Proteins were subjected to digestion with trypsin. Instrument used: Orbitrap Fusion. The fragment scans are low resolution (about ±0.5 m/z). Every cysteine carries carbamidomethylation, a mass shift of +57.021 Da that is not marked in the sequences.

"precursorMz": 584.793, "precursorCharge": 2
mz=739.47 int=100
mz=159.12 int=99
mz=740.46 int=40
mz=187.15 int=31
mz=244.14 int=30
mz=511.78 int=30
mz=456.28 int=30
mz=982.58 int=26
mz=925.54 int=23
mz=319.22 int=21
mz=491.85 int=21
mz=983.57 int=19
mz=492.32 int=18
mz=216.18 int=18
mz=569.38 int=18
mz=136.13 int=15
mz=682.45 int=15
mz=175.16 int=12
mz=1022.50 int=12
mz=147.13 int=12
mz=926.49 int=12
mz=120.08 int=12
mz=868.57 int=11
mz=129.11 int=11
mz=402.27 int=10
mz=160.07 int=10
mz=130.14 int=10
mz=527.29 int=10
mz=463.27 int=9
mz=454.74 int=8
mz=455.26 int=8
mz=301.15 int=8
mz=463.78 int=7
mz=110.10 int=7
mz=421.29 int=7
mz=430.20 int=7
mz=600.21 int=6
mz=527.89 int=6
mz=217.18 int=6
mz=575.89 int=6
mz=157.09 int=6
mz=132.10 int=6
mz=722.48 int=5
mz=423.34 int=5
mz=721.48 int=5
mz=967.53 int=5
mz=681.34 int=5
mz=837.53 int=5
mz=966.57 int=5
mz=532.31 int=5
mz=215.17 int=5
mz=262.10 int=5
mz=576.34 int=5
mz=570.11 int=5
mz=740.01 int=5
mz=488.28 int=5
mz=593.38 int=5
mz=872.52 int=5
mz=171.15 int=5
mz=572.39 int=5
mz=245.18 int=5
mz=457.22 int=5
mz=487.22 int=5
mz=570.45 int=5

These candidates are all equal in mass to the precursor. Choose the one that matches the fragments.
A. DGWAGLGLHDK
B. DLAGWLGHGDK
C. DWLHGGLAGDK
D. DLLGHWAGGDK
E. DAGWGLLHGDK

Choose E, DAGWGLLHGDK.

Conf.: 99%
Peaks accounted for:
110.10: imm(H)
129.11: y1-H2O
147.13: y1
187.15: b2
216.18: a3
244.14: b3
262.10: y2
301.15: y3-H2O
319.22: y3
402.27: a4
430.20: b4
456.28: y4
457.22: y4 iso1
463.27: y8++
487.22: b5
491.85: y9++
511.78: b10++
527.29: y10++
569.38: y5
572.39: a6
575.89: precursor-H2O++
600.21: b6
682.45: y6
721.48: y7-H2O
722.48: y7-NH3
739.47: y7
925.54: y8
926.49: y8 iso1
982.58: y9
983.57: y9 iso1
1022.50: b10